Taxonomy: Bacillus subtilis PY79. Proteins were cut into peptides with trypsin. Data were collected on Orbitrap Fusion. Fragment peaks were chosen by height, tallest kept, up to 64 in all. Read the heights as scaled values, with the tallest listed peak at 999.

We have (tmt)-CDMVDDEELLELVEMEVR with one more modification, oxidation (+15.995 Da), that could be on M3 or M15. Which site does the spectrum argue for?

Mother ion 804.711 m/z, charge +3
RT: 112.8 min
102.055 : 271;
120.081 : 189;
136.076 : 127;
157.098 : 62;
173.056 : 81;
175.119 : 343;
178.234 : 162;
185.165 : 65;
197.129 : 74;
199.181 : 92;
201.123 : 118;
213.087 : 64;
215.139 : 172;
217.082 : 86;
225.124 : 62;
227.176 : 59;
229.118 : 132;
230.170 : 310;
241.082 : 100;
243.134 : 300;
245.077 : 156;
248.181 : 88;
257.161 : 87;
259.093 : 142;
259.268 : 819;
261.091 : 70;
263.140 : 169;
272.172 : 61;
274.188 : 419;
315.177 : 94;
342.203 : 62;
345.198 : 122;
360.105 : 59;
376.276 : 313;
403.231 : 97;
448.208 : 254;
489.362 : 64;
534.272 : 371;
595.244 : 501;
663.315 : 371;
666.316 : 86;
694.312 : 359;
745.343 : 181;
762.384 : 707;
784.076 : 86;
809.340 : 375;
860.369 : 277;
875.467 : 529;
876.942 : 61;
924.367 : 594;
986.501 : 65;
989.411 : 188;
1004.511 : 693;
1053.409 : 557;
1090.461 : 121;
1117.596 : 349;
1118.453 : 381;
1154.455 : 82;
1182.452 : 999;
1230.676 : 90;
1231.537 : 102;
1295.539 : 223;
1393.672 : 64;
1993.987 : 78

It is M3, and not M15, that fits y6+ at 762.384, y8+ at 1004.511 and b8+ at 1182.452. site: M3 | peptide: (tmt)-CDM(ox)VDDEELLELVEMEVR.

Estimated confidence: 0.99
Peak identities: b8+ = 1182.45; y6+ = 762.38; y8+ = 1004.51; b6+ = 924.37; b7+ = 1053.41; y7+ = 875.47; b3+ = 595.24; y2+ = 274.19; b8-CH4SO+ = 1118.45; b5+ = 809.34; y4+ = 534.27; y5+ = 663.32; b4+ = 694.31; y9+ = 1117.60; y1+ = 175.12; intact tag = 230.17; internal EL = 243.13; b6-CH4SO+ = 860.37; immonium E = 102.06; b2+ = 448.21; b9+ = 1295.54; b7-CH4SO+ = 989.41; b5-CH4SO+ = 745.34; internal EL-CO = 215.14; internal DE = 245.08; internal EE = 259.09; internal VE = 229.12; internal VE-CO = 201.12; b9-CH4SO+ = 1231.54; internal EE-H2O = 241.08; y3+ = 403.23; internal LL-CO = 199.18; y10+ = 1230.68; y2-NH3+ = 257.16; a4+ = 666.32; internal DE-CO = 217.08; a8+ = 1154.46; internal EM = 261.09; y8-H2O+ = 986.50; internal EL-H2O = 225.12; internal ELV = 342.20; internal DDE = 360.11; internal LL = 227.18